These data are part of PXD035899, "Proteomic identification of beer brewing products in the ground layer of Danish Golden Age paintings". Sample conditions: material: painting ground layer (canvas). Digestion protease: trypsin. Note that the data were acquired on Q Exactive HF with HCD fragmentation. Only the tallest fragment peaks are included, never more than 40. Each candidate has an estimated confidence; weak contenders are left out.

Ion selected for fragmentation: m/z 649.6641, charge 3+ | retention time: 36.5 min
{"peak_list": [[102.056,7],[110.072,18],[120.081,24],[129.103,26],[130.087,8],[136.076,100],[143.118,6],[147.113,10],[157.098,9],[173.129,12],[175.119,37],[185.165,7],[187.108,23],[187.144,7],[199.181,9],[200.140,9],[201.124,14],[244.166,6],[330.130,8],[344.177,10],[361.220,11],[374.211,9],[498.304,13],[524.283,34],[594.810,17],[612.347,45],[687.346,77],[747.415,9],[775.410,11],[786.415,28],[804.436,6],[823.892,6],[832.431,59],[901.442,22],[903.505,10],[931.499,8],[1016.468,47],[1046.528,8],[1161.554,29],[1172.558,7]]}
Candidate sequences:
- DRLLNYGVDDVYYK[Carboxymethyl]R, 75%
Peak identities:
m/z 136.08: Y immonium
m/z 687.35: y4
m/z 832.43: b7
m/z 1016.47: y7
m/z 612.35: b5
m/z 175.12: y1
m/z 524.28: y3
m/z 1161.55: b10
m/z 786.42: y5
m/z 129.10: GV-CO internal
m/z 901.44: y6
m/z 498.30: b4
m/z 361.22: y2
m/z 775.41: b6
m/z 903.51: a8
m/z 344.18: y4++
m/z 157.10: GV internal
m/z 747.42: a6
m/z 330.13: VDD internal
m/z 1046.53: b9
m/z 931.50: b8
m/z 1172.56: y9
m/z 804.44: a7